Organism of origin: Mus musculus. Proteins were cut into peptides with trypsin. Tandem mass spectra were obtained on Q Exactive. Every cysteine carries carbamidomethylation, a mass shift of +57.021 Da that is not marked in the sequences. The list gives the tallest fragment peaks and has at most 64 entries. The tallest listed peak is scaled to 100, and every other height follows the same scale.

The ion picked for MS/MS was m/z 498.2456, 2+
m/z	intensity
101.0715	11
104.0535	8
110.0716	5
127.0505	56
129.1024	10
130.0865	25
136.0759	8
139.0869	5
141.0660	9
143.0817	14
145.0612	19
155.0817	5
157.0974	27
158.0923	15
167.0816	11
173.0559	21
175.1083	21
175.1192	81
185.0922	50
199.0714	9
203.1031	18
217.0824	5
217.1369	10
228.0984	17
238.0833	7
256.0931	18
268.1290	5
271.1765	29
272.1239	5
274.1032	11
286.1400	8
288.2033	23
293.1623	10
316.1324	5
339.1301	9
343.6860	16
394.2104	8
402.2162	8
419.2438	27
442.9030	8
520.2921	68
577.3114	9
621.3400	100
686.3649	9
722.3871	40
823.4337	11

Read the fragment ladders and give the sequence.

The precursor appears at m/z 498.2456 with charge 2+; its neutral mass is 994.477 Da.

The y ions, taken from the C-terminus, build up from water plus a proton (19.018):
y1 175.1192: +156.1014 = R
y2 288.2033: +113.0841 = L/I
y3 419.2438: +131.0405 = M
y4 520.2921: +101.0483 = T
y5 621.3400: +101.0479 = T
y6 722.3871: +101.0471 = T
y7 823.4337: +101.0466 = T
Step from the final y ion to the whole peptide (MH+): 172.05 = a mass that would fit D + G

b-ion ladder, read starting at the N-terminus, from a single proton (1.007):
b2 173.0559: +172.0486 = a mass that would fit D + G
b3 274.1032: +101.0473 = T

So far the sequence reads <gap 172.0486>TTTTMLR, with masses in place of the unread parts. Each L may be isoleucine.

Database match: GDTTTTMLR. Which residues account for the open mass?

GD weighs 172.048, for the gap of 172.0486.
The whole peptide comes to 994.475 Da, against 994.477 measured.

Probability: 0.99
Peak identities:
mz,ion
621.34,y5
175.12,y1
520.29,y4
185.09,TT-H2O internal
722.39,y6
271.18,y2-NH3
419.24,y3
288.20,y2
173.06,b2
175.11,TT-CO internal
145.06,a2
256.09,b3-H2O
203.10,TT internal
158.09,y1-NH3
274.10,b3
823.43,y7
199.07,DT-H2O internal
104.05,imm. M
402.22,y3-NH3
217.08,DT internal